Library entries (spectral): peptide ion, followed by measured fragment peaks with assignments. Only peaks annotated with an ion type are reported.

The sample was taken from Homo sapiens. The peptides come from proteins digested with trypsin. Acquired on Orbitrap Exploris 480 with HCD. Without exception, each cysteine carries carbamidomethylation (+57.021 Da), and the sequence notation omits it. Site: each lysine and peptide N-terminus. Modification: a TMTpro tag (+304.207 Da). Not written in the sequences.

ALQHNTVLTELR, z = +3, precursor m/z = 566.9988
110.071	47	H immonium
112.087	7	R-NH3 immonium
158.092	16	y1-NH3
175.119	100	y1
271.176	19	y2-NH3
288.203	17	y2
305.214	10	whole tag
344.181	8	int LTE
376.251	14	b1
457.266	4	int LTEL
489.335	12	b2
518.294	4	y4
617.394	18	b3
631.378	7	y5
730.444	5	y6
831.493	13	y7
945.538	7	y8
Estimated confidence: 99%

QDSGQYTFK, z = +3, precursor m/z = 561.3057
120.081	29	F immonium
136.076	100	Y immonium
145.061	3	int SG
186.087	15	int GQ
237.123	7	int YT-CO
247.107	8	int YT-H2O
265.118	4	int YT
273.119	2	int SGQ
299.697	3	y2^2
305.214	13	whole tag
405.278	4	a1
433.272	23	b1
451.319	60	y1
548.300	36	b2
598.388	39	y2
607.337	3	a3
617.321	3	b3-H2O
635.331	25	b3
664.358	2	a4
674.342	4	b4-H2O
692.353	25	b4
699.435	19	y3
792.416	14	a5
820.411	40	b5
862.499	4	y4
983.474	2	b6
Estimated confidence: 99%

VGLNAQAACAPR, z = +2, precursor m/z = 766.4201
112.087	17	R-NH3 immonium
175.119	43	y1
255.145	66	y2-NH3
272.172	45	y2
305.214	75	whole tag
326.182	15	y3-NH3
343.209	21	y3
356.193	10	int GLNA
376.288	71	a1
404.283	95	b1
461.304	41	b2
574.276	19	y5
574.389	20	b3
645.314	16	y6
688.431	48	b4
759.469	25	b5
773.371	14	y7
844.409	26	y8
887.525	16	b6
941.424	10	y9-NH3
958.453	29	y9
958.562	14	b7
1029.600	14	b8
1071.541	18	y10
1128.559	100	y11
Estimated confidence: 99%